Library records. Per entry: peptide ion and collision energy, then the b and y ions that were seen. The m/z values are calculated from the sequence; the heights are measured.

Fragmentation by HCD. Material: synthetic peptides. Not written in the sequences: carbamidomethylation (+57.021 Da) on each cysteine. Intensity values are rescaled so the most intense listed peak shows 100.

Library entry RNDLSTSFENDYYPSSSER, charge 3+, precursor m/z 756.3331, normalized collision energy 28
175.119 8 y1
331.659 30 y6++
344.175 3 b6++
413.190 7 y7++
478.226 6 y4
499.262 8 b4
525.746 2 b9++
565.258 9 y5
586.294 6 b5
640.281 10 b11++
662.310 100 y6
687.342 8 b6
774.374 15 b7
825.374 34 y7
921.442 11 b8
988.437 11 y8
1050.485 9 b9
1103.464 6 y9
1217.507 5 y10
1279.555 14 b11
1442.618 9 b12
1605.682 6 b13

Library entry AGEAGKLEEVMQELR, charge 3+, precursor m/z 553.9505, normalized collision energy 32
129.066 26 b2
175.119 22 y1
258.108 25 b3
273.156 4 y4++
288.203 17 y2
329.146 7 b4
338.676 10 y5++
417.246 31 y3
443.219 9 b9++
514.262 7 b6
545.304 84 y4
627.346 9 b7
637.842 6 y10++
666.353 20 y11++
676.345 100 y5
701.872 34 y12++
756.389 10 b8
766.393 12 y13++
775.413 27 y6
794.904 37 y14++
885.431 43 b9
904.456 20 y7
984.500 21 b10
1033.498 23 y8
1115.540 2 b11
1146.582 23 y9

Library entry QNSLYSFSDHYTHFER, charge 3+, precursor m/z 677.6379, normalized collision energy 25
175.119 5 y1
243.109 11 b2
294.648 1 y4++
304.162 1 y2
330.141 4 b3
345.172 1 y5++
426.704 1 y6++
443.225 2 b4
451.230 3 y3
495.233 12 y7++
552.747 3 y8++
588.289 6 y4
590.257 2 b10++
596.263 14 y9++
606.288 1 b5
669.797 26 y10++
689.337 10 y5
713.313 97 y11++
794.844 100 y12++
851.386 17 y13++
852.400 14 y6
894.902 35 y14++
928.897 1 b15++
951.924 9 y15++
989.459 3 y7
1042.448 1 b9
1104.486 1 y8
1191.518 2 y9
1338.586 1 y10
1425.618 1 y11

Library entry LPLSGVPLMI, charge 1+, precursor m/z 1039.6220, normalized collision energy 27
211.144 54 b2
263.142 19 y2
324.228 39 b3
468.282 46 b5
473.279 76 y4
567.350 100 b6
664.403 18 b7
777.487 95 b8

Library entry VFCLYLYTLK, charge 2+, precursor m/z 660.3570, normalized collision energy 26
147.113 7 y1
247.144 37 b2
260.197 2 y2
361.245 7 y3
407.175 44 b3
520.259 5 b4
524.308 10 y4
537.289 35 y8++
610.823 15 y9++
637.392 16 y5
683.322 2 b5
796.406 2 b6
800.455 87 y6
913.539 45 y7
1073.570 100 y8
1220.638 10 y9